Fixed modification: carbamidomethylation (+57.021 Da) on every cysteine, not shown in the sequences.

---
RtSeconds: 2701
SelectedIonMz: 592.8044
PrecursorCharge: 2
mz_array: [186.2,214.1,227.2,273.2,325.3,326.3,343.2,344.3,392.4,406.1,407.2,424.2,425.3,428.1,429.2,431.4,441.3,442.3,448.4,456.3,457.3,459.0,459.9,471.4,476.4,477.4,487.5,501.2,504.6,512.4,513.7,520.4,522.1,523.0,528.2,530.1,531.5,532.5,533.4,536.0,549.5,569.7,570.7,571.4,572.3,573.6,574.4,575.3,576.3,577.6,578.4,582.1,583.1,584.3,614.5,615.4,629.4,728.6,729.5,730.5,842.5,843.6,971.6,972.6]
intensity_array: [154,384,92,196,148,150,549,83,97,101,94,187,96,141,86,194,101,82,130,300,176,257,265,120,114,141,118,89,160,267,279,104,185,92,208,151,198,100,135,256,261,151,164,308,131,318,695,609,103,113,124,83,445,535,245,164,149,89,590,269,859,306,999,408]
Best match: K[Acetyl]ERDAAPAER
Confidence: about even, 40%
Lower-ranked matches: anything else [about even, 60%]
Matched peaks:
614.5	y6
729.5	y7
456.3	b3
571.4	b4
572.3	b4 M+1
730.5	y7 M+1

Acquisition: The biological material was derived from Homo sapiens. The sample: strain: HEK293T; material: cells; extract: anti-HA immunoprecipitate. Digest: trypsin. Note that the data were acquired on LTQ Orbitrap Elite with CID fragmentation. The fragment scans are low resolution (about ±0.5 m/z).